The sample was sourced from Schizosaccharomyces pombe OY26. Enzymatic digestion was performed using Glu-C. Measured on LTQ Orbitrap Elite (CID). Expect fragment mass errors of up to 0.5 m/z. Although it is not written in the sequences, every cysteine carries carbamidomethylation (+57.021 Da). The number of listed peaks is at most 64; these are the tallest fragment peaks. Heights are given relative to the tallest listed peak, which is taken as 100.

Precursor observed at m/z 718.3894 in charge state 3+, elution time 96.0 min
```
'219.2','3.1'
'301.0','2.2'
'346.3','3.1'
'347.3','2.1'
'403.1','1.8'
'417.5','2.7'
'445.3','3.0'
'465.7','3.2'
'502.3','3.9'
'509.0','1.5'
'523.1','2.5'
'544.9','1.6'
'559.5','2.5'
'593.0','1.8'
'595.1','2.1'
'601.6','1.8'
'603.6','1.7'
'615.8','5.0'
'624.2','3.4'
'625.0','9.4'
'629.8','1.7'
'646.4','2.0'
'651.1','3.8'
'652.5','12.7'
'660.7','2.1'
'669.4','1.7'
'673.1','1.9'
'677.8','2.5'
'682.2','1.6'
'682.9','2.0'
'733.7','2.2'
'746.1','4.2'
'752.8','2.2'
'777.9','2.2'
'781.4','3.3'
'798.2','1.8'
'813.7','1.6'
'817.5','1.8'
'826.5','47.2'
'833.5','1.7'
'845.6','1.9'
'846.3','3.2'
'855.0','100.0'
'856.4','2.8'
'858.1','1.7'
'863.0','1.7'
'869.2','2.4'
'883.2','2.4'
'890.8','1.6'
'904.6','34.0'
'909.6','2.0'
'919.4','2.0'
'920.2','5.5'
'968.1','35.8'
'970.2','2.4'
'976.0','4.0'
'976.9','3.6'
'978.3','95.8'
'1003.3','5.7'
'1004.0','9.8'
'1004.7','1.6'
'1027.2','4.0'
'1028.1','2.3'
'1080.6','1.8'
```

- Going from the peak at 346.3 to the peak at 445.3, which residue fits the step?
  Spacing 99.0 -> valine (V), residue mass 99.1.

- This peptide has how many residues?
  Its length is 20 residues.

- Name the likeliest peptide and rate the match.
  VVFVGPSLAHLSLQCRGIAE
Match confidence: 99%

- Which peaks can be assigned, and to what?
  - y2, 219.2
- b3, 346.3
- b4, 445.3
- b5, 502.3
- y14²⁺, 777.9
- b8-H2O, 781.4
- y15²⁺, 826.5
- y16²⁺, 855.0
- b16²⁺, 883.2
- y17²⁺, 904.6
- b18²⁺, 968.1
- y18²⁺, 978.3
- b19²⁺, 1004.0

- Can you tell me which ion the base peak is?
  Identity of m/z 855.0: y16²⁺ - the last 16 residues (GPSLAHLSLQCRGIAE), charge 2+.